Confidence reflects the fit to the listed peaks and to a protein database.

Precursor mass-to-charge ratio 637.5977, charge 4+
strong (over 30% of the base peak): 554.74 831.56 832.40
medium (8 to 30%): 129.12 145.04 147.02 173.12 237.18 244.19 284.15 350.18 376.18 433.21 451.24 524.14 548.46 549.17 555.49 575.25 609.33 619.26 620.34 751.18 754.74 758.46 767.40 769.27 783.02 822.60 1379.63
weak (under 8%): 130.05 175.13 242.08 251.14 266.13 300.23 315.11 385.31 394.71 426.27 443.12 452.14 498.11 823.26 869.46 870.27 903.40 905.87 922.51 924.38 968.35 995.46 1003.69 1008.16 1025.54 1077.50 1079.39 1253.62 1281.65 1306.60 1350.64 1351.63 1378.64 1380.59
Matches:
* TAAAQVGTSVPGSNTQNRPIITVHK, almost certain, 99%
PTMs: none; Formula: C108H183N35O36; Calculated mass: 2546.3565 Da; Precursor mass error: +2.0 ppm; Explained intensity: 47%; Cleavages seen: 13 of 24; Measured neutral mass: 2546.362 Da; Residues whose order the peaks leave open: T1-A2, G7-T8, S9-V10, S13-N14, T15-Q16, N17-V23
Marked peaks:
831.56  y15^2
554.74  y15^3
555.49  b13-H2O^2
284.15  y2
783.02  y14^2
822.60  y15-H2O^2
129.12  y1-H2O
173.12  b2
145.04  a2
524.14  b6-H2O
754.74  y13^2
147.02  y1
244.19  b3
443.12  b5
266.13  y2-H2O
426.27  b5-NH3
315.11  b4
869.46  b10-NH3
1077.50  y9
924.38  y17^2
1003.69  y19^2
1306.60  y11

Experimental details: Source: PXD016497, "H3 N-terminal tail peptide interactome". Species: Xenopus laevis. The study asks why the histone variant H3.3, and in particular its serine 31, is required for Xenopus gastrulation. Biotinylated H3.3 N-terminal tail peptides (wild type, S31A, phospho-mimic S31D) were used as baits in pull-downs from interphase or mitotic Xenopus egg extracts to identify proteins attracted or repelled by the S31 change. Streptavidin beads carrying biotinylated H3.3 tail peptides incubated with interphase or mitotic egg extracts, washed, on-bead trypsin/LysC digestion, C18 StageTip desalting; RSLCnano nanoLC coupled to an Orbitrap Fusion Tribrid; Sequest HF search (Proteome Discoverer). Sample conditions: material: egg extract; extract: biotinylated H3.3 N-terminal tail peptide pull-down, streptavidin beads. The digestion used trypsin. Precursor fragmentation: HCD. Fragments were measured at unit resolution, so match them within 0.5 m/z.